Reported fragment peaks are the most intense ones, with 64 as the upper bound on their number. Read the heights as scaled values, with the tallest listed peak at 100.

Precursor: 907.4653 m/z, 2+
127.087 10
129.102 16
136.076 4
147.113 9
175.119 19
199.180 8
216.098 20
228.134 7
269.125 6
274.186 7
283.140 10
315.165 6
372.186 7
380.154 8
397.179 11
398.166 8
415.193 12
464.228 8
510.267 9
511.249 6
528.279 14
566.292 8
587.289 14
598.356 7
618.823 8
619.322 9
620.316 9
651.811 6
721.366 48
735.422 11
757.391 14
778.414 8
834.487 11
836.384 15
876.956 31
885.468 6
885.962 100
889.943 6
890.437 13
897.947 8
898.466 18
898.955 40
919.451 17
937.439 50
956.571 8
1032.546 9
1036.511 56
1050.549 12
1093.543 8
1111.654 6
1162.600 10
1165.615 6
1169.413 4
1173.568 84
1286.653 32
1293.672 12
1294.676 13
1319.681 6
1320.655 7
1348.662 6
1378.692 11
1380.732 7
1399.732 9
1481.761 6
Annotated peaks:
* 175.119 = y(1)
* 228.134 = NL internal
* 283.140 = b(2)-H2O
* 315.165 = TGVG internal
* 397.179 = b(3)-H2O
* 398.166 = b(3)-NH3
* 415.193 = b(3)
* 464.228 = y(4)
* 510.267 = b(4)-H2O
* 511.249 = b(4)-NH3
* 528.279 = b(4)
* 587.289 = y(11)²⁺
* 620.316 = y(6)
* 721.366 = y(7)
* 757.391 = y(14)²⁺
* 778.414 = b(6)
* 836.384 = y(8)
* 898.466 = precursor-H2O²⁺
* 898.955 = precursor-NH3²⁺
* 937.439 = y(9)
* 1036.511 = y(10)
* 1173.568 = y(11)
* 1286.653 = y(12)
* 1399.732 = y(13)
Ranked matches:
#1 [Carbamyl]-EKNLLHVTDTGVGMTR	confident, 99%
Formula: C75H128N24O26S; Theoretical neutral mass: 1812.9152 Da; Mass error: +0.4 ppm; Matched intensity: 52%; Bond coverage: 11 of 15; Residues the ladder does not order: E1-K2, G11-V12, G13-T15

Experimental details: The origin of the sample is Homo sapiens. Conditions of this sample: strain: LoVo. Digestion was done with trypsin. Fragmentation | HCD.